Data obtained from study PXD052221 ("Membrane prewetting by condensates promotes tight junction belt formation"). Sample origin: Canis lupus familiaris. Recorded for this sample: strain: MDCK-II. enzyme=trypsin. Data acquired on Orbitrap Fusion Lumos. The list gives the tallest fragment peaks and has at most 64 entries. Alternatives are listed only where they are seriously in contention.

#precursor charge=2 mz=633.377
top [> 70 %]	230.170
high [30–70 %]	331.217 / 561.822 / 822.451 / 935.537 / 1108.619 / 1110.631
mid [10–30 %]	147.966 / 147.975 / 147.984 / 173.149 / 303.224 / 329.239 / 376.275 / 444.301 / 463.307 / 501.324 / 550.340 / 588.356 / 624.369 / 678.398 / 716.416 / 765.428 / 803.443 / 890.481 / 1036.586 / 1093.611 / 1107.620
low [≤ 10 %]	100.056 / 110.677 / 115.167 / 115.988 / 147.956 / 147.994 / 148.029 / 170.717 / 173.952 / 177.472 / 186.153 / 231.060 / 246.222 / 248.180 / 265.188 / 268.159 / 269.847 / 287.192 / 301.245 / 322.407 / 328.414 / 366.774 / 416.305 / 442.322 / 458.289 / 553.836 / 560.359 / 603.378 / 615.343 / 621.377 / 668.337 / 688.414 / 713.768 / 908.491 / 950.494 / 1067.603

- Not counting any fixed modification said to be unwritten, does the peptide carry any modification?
  Yes, it is modified: a TMT 6/10/11-plex tag on the N-terminus and a TMT 6/10/11-plex tag on K9.

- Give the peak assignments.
  376.28 y1, 463.31 y2, 550.34 y3, 621.38 y4, 678.40 y5, 765.43 y6, 822.45 y7, 935.54 y8, 331.22 b1, 444.30 b2, 501.32 b3, 588.36 b4, 716.42 b6, 803.44 b7, 890.48 b8, 303.22 a1, 416.31 a2, 560.36 a4, 624.37 parent-H2O²⁺, 230.17 intact tag

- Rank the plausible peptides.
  {"[+229.1629]-TIGSGASSK[+229.1629]": "99%"}